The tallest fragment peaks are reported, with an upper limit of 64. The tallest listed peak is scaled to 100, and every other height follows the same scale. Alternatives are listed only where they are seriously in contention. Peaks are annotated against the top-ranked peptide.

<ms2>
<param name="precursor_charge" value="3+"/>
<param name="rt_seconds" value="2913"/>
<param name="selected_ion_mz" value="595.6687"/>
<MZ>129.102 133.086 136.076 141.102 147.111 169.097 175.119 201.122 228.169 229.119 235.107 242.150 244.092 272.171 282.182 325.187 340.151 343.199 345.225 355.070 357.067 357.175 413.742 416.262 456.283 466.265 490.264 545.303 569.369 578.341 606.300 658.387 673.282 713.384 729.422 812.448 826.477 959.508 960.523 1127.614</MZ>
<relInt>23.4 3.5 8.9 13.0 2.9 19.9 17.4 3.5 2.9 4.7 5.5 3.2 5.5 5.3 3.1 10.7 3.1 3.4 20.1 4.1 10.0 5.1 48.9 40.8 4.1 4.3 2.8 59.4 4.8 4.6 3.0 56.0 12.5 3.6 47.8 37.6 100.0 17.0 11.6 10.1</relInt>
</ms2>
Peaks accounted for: 175.119 = y1, 345.225 = y3, 416.262 = y4, 545.303 = y5, 658.387 = y6, 729.422 = y7, 826.477 = y8, 413.742 = y8²⁺, 228.169 = b2, 343.199 = b3, 456.283 = b4, 569.369 = b5, 812.448 = b7, 959.508 = b8, 1127.614 = b10, 713.384 = y13-NH3²⁺, 325.187 = b3-H2O, 141.102 = int. PA-CO, 169.097 = int. PA, 201.122 = int. DI-CO, 229.119 = int. DI, 242.150 = int. LQ, 244.092 = int. QD, 282.182 = int. PAI, 357.175 = int. LQD
Ranked matches:
- VKDILQDFPAIEAGIR	almost certain
Elemental formula: C81H133N21O24; Mass error: +0.6 ppm; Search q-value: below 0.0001; From protein: UDP-glucose:glycoprotein glucosyltransferase (NEZAVI_LOCUS8455, A0A9P0HBH6); Location: 783-798; Taxon: Nezara viridula; Neutral mass: 1783.984 Da; Residues the ladder does not order: V1-K2, Q6-D7, G14-I15

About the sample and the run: Species sampled: Nezara viridula. Proteins were cut into peptides with trypsin. MS/MS acquired on Q Exactive Plus.